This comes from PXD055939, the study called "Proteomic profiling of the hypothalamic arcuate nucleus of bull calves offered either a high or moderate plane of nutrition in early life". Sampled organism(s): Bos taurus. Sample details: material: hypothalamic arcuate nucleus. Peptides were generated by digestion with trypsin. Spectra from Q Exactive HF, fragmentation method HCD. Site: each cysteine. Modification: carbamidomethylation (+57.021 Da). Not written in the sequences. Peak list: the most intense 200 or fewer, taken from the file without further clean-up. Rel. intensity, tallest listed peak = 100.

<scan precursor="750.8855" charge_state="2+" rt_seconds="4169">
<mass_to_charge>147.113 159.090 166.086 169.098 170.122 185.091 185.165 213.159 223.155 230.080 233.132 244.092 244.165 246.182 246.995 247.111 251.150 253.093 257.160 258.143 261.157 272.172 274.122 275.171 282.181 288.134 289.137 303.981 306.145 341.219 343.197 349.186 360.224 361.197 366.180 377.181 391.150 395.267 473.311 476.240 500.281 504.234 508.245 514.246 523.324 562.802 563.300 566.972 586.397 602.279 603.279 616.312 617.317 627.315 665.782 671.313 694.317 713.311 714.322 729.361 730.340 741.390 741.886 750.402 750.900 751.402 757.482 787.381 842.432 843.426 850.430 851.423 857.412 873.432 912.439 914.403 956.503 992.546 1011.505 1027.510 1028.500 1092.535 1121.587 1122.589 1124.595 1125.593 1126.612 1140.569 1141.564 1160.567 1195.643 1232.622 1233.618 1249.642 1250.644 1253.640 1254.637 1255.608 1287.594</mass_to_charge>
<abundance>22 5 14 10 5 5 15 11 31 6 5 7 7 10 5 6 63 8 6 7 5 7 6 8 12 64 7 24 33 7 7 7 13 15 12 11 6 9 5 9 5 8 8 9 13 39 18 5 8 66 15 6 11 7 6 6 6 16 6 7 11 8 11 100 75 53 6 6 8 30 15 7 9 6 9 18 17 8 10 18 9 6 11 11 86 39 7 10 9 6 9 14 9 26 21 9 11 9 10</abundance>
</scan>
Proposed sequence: ASFAPALLQPDDQK
Probability correct: 99%
Lower-ranked matches: none close
Modified residues: none
Calculated monoisotopic mass: 1499.7620 Da
Error: -3.7 ppm
Explained intensity: 37%
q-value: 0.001
From protein: Microtubule-associated protein (MAP2, F1MEW3)
Taxon: Bos taurus
Specificity: one end was not made by the enzyme
Peak annotations: 147.113 [y1], 275.171 [y2], 602.279 [y5], 730.340 [y6], 843.426 [y7], 956.503 [y8], 1124.595 [y10], 562.802 [y10^2], 1195.643 [y11], 306.145 [b3], 377.181 [b4], 257.160 [y2-H2O], 258.143 [y2-NH3], 713.311 [y6-NH3], 288.134 [b3-H2O], 349.186 [a4], 741.886 [p-H2O^2], 282.181 [int. PAL], 395.267 [int. PALL], 523.324 [int. PALLQ], 289.137 [b3-H2O M+1], 563.300 [y10^2 M+1], 603.279 [y5 M+1], 1125.593 [y10 M+1]